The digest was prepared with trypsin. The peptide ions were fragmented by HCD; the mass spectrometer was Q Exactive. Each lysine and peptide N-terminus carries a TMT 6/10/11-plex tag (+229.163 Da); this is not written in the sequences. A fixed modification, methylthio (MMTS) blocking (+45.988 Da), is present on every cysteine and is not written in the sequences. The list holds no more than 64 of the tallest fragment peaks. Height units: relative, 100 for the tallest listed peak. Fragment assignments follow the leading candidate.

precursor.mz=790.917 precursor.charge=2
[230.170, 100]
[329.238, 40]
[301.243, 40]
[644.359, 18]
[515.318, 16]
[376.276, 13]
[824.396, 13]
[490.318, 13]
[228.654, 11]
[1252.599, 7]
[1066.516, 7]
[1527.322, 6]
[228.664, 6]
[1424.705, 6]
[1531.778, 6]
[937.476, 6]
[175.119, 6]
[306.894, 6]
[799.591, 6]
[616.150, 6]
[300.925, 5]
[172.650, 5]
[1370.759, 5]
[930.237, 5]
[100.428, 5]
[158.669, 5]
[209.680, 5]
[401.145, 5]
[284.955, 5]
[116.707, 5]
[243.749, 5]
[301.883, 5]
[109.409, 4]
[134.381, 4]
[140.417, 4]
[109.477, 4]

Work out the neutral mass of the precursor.
1579.819 Da [(m/z − 1.00728) × 2].

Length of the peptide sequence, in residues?
Number of residues: 10.

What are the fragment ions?
376.28 = y1 +K, 490.32 = y2 +N, 824.40 = y6, 937.48 = y7 +L, 1066.52 = y8 +E, 1252.60 = y9 +W, 329.24 = b1 +V, 515.32 = b2 +W, 644.36 = b3 +E, 301.24 = a1, 230.17 = intact tag

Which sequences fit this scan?
VWELGGCANK 90%

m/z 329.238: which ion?
m/z 329.238 = b1; the first residue (V), charge 1+.